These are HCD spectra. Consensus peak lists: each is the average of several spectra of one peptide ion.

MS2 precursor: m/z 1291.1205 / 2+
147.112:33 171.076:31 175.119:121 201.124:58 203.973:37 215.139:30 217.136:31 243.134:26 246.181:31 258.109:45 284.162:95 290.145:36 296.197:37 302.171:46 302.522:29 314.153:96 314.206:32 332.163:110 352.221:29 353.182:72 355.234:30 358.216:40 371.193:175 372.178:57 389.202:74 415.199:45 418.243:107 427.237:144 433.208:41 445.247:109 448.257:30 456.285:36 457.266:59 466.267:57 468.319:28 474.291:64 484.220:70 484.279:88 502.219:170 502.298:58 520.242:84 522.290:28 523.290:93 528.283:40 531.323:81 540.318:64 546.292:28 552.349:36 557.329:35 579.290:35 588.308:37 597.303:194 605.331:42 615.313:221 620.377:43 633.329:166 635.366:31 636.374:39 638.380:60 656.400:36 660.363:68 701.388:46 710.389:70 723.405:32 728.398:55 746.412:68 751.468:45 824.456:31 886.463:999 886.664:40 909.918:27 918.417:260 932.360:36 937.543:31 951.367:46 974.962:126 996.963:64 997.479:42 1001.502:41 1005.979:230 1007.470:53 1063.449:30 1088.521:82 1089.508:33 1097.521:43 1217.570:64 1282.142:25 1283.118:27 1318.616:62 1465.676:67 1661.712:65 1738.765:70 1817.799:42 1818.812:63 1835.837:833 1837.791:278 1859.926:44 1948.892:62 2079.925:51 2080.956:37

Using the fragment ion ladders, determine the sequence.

Precursor at m/z 1291.1205 and 2+, hence neutral mass 2580.226 Da.

Here is the y series, read from the C-terminus and starting from water plus a proton (19.018):
y1 175.119: +156.101 = R
y2 290.145: +115.026 = D
y3 418.243: +128.098 = K
y4 531.323: +113.080 = L/I
y5 660.363: +129.040 = E
y7 886.463: +226.100 = a gap that fits E + P (order open)
y8 1001.502: +115.039 = D
y9 1088.521: +87.019 = S
y10 1217.570: +129.049 = E
y11 1318.616: +101.046 = T
y12 1465.676: +147.060 = F
y? 1738.765: +273.089 = residues left unassigned
y? 1835.837: +97.072 = P
Last y ion to whole peptide (MH+): 745.40 = residues left unassigned

Stepping through the b ions from the N-terminus, beginning from a proton (1.007):
b2 201.124: +200.117 = a gap that fits L/I + S, or T + V (order open)
b3 302.171: +101.047 = T
b4 389.202: +87.031 = S
b5 502.298: +113.096 = L/I
b6 633.329: +131.031 = M
b7 746.412: +113.083 = L/I

From these steps alone: <gap 200.117>TSLMLP<gap 273.089>FTESD<gap 226.100>ELKDR. Read L as L or I.

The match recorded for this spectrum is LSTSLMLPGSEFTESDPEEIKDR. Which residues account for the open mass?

The gap of 200.117 is LS, calculated 200.116.
The gap of 273.089 is GSE, calculated 273.096.
The gap of 226.100 is PE, calculated 226.095.
Whole peptide: calculated 2580.227 Da, measured 2580.226.

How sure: 0.99
Peaks accounted for: y7 = 886.463; y16 = 1835.837; y16++ = 918.417; b6-H2O = 615.313; b4-H2O = 371.193; b6 = 633.329; y17++ = 974.962; y1 = 175.119; int SLM = 332.163; int SLML = 445.247; y3 = 418.243; int SLM-H2O = 314.153; b3-H2O = 284.162; b5-H2O = 484.279; y9 = 1088.521; y4 = 531.323; b4 = 389.202; y15 = 1738.765; y5 = 660.363; b7 = 746.412; y12 = 1465.676; y10 = 1217.570; a5 = 474.291; y16-NH3 = 1818.812; y17 = 1948.892; y11 = 1318.616; b2 = 201.124; b5 = 502.298; int EEI = 372.178; b7-H2O = 728.398; y18 = 2079.925; b3 = 302.171; a6 = 605.331; y16-H2O = 1817.799; y8 = 1001.502; int TSLM = 433.208; int LML = 358.216; y18 isotope = 2080.956; y2 = 290.145; y9 isotope = 1089.508; int EI-CO = 215.139; y16-NH3++ = 909.918; int EI = 243.134; p-H2O++ = 1282.142